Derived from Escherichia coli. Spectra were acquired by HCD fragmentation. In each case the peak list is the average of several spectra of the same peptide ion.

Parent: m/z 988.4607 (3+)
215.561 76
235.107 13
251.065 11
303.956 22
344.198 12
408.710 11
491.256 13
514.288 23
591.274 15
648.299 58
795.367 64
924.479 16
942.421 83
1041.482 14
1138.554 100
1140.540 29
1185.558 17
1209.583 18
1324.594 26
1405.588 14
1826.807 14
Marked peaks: y11 1138.554; y9 942.421; y8 795.367; y7 648.299; y13 1324.594; y12 1209.583; b9 1185.558; y6 591.274; y10 1041.482; internal PVFF 491.256; internal YA 235.107; internal PVF 344.198
Candidate: FAKKDWFDFYGYADAPVFFGGNSDAK (strong, 90%)
PTMs: none; Chemical formula: C143H187N31O39; Species: Escherichia coli; Order not shown by the fragments: F1-F9, Y10-A13, G21-K26